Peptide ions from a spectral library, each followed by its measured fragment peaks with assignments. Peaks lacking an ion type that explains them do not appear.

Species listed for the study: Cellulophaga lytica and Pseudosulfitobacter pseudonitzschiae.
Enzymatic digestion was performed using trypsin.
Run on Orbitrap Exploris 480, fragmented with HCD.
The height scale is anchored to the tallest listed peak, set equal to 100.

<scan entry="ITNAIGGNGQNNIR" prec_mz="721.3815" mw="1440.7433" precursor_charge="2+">
<moz>929.456 400.219 1042.540 872.434 287.135 329.183 1113.580 311.172 912.426 701.371 372.224 1227.619 186.088 299.173 815.413 215.139 175.119 216.098 383.194 513.307 1025.512 187.144 516.288 521.775 197.129 158.093 485.310 382.209 644.353</moz>
<relInt>100.00 30.47 30.32 13.57 12.49 11.34 9.82 9.19 8.62 7.09 6.78 6.30 6.23 4.69 4.68 4.49 4.32 3.63 3.45 3.33 3.18 3.12 2.93 2.68 2.60 2.57 2.21 2.08 1.75</relInt>
<annotation>"y9" "b4" "y10" "y8" "internal-TNA" "b3" "y11" "b3-H2O" "y9-NH3" "y6" "a4" "y12" "internal-NA" "internal-NAI" "y7" "b2" "y1" "internal-TN" "b4-NH3" "b5" "y10-NH3" "a2" "y4" "y10(2+)" "b2-H2O" "y1-NH3" "a5" "b4-H2O" "y5"</annotation>
</scan>
ID confidence: 99%